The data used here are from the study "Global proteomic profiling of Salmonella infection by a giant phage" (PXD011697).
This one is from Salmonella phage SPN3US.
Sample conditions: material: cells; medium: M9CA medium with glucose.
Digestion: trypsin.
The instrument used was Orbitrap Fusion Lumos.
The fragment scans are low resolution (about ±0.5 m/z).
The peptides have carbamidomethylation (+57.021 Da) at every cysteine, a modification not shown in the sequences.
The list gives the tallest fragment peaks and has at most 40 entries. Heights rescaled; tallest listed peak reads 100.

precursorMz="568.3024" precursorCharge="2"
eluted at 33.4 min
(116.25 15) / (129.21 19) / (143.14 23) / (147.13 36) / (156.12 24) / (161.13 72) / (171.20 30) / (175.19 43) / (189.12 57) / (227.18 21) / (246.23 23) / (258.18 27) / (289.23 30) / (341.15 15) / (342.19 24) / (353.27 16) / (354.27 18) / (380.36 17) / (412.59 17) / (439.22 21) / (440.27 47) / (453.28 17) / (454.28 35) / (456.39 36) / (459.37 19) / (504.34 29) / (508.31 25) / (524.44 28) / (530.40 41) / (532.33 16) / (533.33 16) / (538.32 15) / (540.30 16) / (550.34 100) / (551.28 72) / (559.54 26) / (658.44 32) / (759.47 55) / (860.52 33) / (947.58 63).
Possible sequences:
1) TSSTTQANVVK, 99%
Calculated monoisotopic mass: 1134.5881 Da
Matched intensity: 43%
Cleavages seen: 8 of 10
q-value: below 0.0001
Observed mass: 1134.590 Da
Assigned peaks: 129.21 is y1-H2O, 147.13 is y1, 161.13 is a2, 171.20 is b2-H2O, 189.12 is b2, 246.23 is y2, 258.18 is b3-H2O, 380.36 is y7 2+, 459.37 is y4, 530.40 is y5, 559.54 is precursor-H2O 2+, 658.44 is y6, 759.47 is y7, 860.52 is y8, 947.58 is y9